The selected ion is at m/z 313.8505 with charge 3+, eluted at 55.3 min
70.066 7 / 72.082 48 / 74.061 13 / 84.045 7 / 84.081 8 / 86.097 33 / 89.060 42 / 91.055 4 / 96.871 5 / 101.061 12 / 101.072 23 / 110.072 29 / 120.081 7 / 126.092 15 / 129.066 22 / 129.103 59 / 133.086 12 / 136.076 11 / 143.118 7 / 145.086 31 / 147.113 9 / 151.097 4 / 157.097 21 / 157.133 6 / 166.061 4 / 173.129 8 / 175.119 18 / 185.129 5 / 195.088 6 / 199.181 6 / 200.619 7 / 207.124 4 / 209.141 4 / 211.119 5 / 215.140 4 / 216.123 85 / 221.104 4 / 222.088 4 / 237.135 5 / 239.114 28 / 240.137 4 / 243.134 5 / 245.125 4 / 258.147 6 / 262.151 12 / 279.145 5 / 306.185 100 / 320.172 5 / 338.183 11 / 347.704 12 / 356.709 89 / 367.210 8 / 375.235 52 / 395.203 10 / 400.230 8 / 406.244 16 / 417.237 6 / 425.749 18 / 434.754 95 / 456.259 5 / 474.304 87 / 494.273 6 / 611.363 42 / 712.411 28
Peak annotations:
* 175.119 = y1
* 262.151 = y2
* 375.235 = y3
* 474.304 = y4
* 611.363 = y5
* 306.185 = y5^2+
* 712.411 = y6
* 356.709 = y6^2+
* 406.244 = y7^2+
* 434.754 = y8^2+
* 129.066 = b2
* 245.125 = y2-17
* 347.704 = y6-18^2+
* 425.749 = y8-18^2+
* 101.072 = a2
* 129.103 = int GV-28
* 157.097 = int GV
* 209.141 = int HV-28
* 211.119 = int TH-28
* 221.104 = int TH-18
* 237.135 = int HV
* 239.114 = int TH
* 258.147 = int GVT
* 320.172 = int VTH-18
* 338.183 = int VTH
* 395.203 = int GVTH
* 72.082 = immonium V
* 74.061 = immonium T
* 86.097 = immonium L/I
* 110.072 = immonium H
Call: AGVTHVLSR
P(correct): 0.99
Mods: none
Theoretical neutral mass: 938.5298 Da
Cleavages seen: 8 of 8
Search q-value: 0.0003
From protein: DNA-directed RNA polymerase III subunit RPC2 (RET1, P22276)
Protein positions: 452-460
Organism: Saccharomyces cerevisiae
Precursor neutral mass: 938.530 Da

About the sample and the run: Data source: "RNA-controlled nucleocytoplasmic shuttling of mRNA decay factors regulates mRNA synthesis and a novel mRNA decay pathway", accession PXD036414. The sample was taken from Saccharomyces cerevisiae. The study asks how nucleocytoplasmic shuttling of the yeast mRNA decay factor Xrn1, imported by the karyopherin Kap120 through two nuclear localization sequences, controls mRNA synthesis and decay. Proteomics runs profile the interactome of FLAG-tagged Xrn1 purified from yeast. The enzyme used for digestion was trypsin. MS/MS on Q Exactive, fragmentation by HCD.